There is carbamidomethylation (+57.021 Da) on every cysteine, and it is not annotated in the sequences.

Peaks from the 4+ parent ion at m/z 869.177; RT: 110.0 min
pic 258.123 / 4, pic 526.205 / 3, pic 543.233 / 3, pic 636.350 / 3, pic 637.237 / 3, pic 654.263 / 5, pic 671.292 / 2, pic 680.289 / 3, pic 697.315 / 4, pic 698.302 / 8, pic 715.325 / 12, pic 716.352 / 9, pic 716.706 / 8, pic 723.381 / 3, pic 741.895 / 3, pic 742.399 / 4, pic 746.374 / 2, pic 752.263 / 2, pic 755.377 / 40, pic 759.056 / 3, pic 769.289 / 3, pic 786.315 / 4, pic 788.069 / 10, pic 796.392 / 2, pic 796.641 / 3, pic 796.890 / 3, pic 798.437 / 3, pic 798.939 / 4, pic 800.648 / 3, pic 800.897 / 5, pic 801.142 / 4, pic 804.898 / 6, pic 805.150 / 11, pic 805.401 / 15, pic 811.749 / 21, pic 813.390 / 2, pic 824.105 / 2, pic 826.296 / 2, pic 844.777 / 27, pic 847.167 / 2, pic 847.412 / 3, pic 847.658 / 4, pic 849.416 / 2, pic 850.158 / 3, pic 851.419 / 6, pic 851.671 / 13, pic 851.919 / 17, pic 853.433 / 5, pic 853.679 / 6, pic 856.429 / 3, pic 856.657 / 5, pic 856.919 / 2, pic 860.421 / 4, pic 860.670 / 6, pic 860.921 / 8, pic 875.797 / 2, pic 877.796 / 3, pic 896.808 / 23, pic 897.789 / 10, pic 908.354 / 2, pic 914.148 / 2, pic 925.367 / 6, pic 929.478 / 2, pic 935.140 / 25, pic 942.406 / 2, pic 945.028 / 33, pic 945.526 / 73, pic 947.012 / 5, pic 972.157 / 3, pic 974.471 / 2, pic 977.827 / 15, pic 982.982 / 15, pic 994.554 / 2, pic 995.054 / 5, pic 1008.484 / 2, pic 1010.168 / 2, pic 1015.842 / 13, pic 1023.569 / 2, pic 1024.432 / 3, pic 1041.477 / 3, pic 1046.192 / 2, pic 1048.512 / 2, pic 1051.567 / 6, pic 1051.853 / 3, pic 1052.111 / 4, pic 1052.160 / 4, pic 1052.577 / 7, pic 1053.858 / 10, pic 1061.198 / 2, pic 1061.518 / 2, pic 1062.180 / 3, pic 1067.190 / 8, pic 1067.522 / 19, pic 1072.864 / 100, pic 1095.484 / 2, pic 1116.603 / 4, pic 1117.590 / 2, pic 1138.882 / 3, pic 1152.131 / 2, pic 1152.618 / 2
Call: AWGNNQDGVVASQPARVVDEREQM(ox)AISGGFIR, probability 90%
Molecular formula: C147H233N47O49S
Intensity explained: 53%
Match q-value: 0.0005
Source protein: Synaptosomal-associated protein 25 (Snap25, P60879)
Position in protein: 104-135
Precursor neutral mass: 3472.679 Da
Order not shown by the fragments: Q13-D19, E20-I26, S27-R32
Assignments:
b2: 258.123
b5-NH3: 526.205
b5: 543.233
y6: 636.350
b6-NH3: 654.263
b6: 671.292
y13-CH4SO++: 723.381
y13-H2O++: 746.374
y13++: 755.377
y20+++: 759.056
b7-NH3: 769.289
b7: 786.315
y21+++: 788.069
y30++++: 804.898
y30++++ isotope: 805.150
y30++++ 2nd isotope: 805.401
y22+++: 811.749
y23+++: 844.777
y31++++: 851.419
y31++++ isotope: 851.671
y31++++ 2nd isotope: 851.919
y24+++: 877.796
y25+++: 896.808
y26+++: 935.140
b9: 942.406
b19-NH3++: 974.471
y27+++: 977.827
b19++: 982.982
y28+++: 1015.842
b10: 1041.477
y29+++: 1053.858
y30+++: 1072.864
b11-NH3: 1095.484

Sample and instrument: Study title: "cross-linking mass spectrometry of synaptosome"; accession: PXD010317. In terms of species, the sample is from Mus musculus. enzyme=trypsin. MS/MS on LTQ Orbitrap Elite, fragmentation by CID.